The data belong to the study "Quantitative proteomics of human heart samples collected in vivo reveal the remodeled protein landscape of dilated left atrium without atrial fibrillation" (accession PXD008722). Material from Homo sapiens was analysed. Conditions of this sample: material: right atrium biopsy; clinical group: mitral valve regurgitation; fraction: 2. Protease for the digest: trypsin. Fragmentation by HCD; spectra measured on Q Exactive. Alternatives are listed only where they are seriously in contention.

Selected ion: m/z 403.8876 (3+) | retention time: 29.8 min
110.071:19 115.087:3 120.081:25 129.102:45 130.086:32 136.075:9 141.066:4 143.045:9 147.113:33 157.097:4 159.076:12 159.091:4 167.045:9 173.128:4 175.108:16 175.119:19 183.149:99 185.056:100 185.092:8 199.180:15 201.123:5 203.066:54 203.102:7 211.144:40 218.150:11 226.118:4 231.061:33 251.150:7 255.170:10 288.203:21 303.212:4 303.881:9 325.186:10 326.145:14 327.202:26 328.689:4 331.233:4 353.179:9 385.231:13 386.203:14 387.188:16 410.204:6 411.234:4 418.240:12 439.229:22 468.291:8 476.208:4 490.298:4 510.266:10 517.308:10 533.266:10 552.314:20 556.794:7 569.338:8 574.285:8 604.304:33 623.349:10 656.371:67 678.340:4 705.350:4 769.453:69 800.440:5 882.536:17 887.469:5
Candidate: DDPIISTHLAK (secure)
Modifications: none | Chemical formula: C53H88N14O18 | Theoretical neutral mass: 1208.6401 Da | Mass error: +0.7 ppm | From protein: 26S proteasome non-ATPase regulatory subunit 11 (PSMD11, O00231) | Position in protein: 315-325 | Protein's organism: Homo sapiens | Order not fixed by the main ion series: none
Peak assignments: 147.113 -> y1 | 218.150 -> y2 | 331.233 -> y3 | 468.291 -> y4 | 569.338 -> y5 | 656.371 -> y6 | 328.689 -> y6++ | 769.453 -> y7 | 385.231 -> y7++ | 882.536 -> y8 | 490.298 -> y9++ | 327.202 -> y9+++ | 231.061 -> b2 | 129.102 -> y1-H2O | 130.086 -> y1-NH3 | 201.123 -> y2-NH3 | 552.314 -> y5-NH3 | 203.066 -> a2 | 326.145 -> int STH | 439.229 -> int ISTH | 110.071 -> imm(H)